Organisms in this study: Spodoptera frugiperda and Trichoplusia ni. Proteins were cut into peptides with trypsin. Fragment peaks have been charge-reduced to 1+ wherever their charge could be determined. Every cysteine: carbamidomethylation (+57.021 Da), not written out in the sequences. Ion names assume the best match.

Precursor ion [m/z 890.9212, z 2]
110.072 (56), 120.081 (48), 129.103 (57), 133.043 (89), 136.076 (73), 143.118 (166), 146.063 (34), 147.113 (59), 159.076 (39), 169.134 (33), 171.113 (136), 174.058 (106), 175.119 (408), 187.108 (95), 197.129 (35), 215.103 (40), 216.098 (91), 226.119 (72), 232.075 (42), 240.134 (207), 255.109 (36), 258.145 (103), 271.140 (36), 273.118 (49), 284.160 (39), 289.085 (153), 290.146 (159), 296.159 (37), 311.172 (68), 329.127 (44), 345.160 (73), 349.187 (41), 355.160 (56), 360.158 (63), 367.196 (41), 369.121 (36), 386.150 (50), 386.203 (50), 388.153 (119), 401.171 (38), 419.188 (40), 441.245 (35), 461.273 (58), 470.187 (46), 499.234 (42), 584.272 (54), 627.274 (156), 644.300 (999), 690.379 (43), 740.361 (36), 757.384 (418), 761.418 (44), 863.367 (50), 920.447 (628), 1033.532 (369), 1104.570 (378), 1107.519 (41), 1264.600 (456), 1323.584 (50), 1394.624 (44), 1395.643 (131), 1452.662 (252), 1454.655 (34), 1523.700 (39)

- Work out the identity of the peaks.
  133.043 -> imm(C(cam)), 136.076 -> imm(Y), 143.118 -> a2, 159.076 -> SA internal, 171.113 -> b2, 175.119 -> y1, 216.098 -> SAG internal, 226.119 -> PQ internal, 232.075 -> CA internal, 240.134 -> b3-18, 258.145 -> b3, 273.118 -> y2-17, 290.146 -> y2, 311.172 -> b4-18, 345.160 -> CAL internal, 355.160 -> PQE internal, 386.203 -> b5, 419.188 -> y3, 461.273 -> ALYL internal, 470.187 -> PQED internal, 499.234 -> b6-18, 627.274 -> y5-17, 644.300 -> y5, 740.361 -> y6-17, 757.384 -> y6, 920.447 -> y7, 1033.532 -> y8, 1104.570 -> y9, 1264.600 -> y10, 1395.643 -> y11, 1452.662 -> y12, 1523.700 -> y13

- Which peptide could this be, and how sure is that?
  GLSAGMCALYLPQEDR
Confidence: 99%

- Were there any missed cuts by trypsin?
  None present.

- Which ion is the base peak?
  The signal at m/z 644.300 corresponds to y5, namely the last 5 residues (PQEDR), charge 1+.

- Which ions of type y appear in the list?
  y1, y2, y3, y5, y6, y7, y8, y9, y10, y11, y12 and y13.

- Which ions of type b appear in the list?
  b2, b3 and b5.